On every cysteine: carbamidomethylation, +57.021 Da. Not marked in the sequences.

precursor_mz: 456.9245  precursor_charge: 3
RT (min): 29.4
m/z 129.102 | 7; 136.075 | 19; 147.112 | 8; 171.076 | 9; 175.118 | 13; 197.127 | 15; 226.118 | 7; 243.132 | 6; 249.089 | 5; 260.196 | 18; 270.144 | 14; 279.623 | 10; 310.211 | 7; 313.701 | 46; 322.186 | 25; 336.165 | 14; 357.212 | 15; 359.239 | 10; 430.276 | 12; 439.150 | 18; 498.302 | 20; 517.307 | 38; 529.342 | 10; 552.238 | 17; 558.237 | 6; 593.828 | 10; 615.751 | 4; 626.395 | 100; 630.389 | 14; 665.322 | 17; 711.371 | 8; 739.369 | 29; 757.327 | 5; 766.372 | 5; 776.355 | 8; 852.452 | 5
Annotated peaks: 175.118 y1; 359.239 y3; 430.276 y4; 517.307 y5; 630.389 y6; 739.369 b7; 852.452 b8; 711.371 a7
Candidate: GEIRDPALSAALR (confidence 90%)
Mass error: -0.3 ppm; Backbone bonds with an ion: 5 of 12; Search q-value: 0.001; From protein: DUF58 domain-containing protein (MSMEI_3067, I7G8K6); Location: 17-29; Species: Mycolicibacterium smegmatis; Residues whose order the peaks leave open: G1-A7, A11-L12

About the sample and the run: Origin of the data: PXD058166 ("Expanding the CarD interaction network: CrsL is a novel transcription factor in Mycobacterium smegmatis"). The biological source of the sample is Mycolicibacterium smegmatis. Enzyme: trypsin. Note that the data were acquired on Orbitrap Fusion Lumos with HCD fragmentation.